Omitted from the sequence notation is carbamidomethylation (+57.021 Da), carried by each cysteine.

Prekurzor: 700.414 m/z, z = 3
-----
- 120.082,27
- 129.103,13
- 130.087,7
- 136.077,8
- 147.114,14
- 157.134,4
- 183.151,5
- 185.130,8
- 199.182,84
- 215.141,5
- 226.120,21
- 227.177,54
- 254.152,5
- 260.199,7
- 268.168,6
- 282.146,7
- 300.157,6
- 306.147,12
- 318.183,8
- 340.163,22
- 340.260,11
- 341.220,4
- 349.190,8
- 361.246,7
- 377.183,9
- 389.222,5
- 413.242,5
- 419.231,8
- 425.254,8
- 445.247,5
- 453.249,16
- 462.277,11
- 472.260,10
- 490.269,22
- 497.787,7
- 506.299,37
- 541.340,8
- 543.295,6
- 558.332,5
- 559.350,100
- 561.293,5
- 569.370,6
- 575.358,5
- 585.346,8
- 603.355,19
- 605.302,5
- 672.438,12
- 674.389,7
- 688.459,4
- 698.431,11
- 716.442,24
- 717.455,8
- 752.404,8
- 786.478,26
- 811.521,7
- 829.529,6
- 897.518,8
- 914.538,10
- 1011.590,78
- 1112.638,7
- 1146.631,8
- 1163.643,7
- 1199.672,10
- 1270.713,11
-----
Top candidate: IIIATGFIASTPQNIPTTLK [99%]
Modified residues: none
Calculated monoisotopic mass: 2098.2038 Da
Share of listed intensity explained: 80%
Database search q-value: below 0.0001
Annotation:
147.114,y1+
260.199,y2+
361.246,y3+
559.350,y5+
672.438,y6+
786.478,y7+
914.538,y8+
1011.590,y9+
506.299,y9++
1112.638,y10+
1199.672,y11+
1270.713,y12+
227.177,b2+
340.260,b3+
569.370,b6+
716.442,b7+
829.529,b8+
129.103,y1-H2O+
130.087,y1-NH3+
541.340,y5-H2O+
897.518,y8-NH3+
497.787,y9-NH3++
698.431,b7-H2O+
811.521,b8-H2O+
199.182,a2+
157.134,internal-IA-CO
185.130,internal-IA
215.141,internal-TL
226.120,internal-PQ
282.146,internal-PTT-H2O
300.157,internal-PTT
306.147,internal-TGF
318.183,internal-GFI
340.163,internal-PQN
377.183,internal-ATGF
389.222,internal-GFIA
413.242,internal-IPTT
419.231,internal-TGFI
453.249,internal-PQNI
120.082,immonium F

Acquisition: The sample was sourced from Arabidopsis thaliana. Conditions of this sample: strain: Col-0; genotype: wild type; material: seedlings (cotyledons); treatment: lincomycin; time: 6 days after sowing; extract: soluble protein fraction. Enzyme: trypsin. Instrument of acquisition: Q Exactive.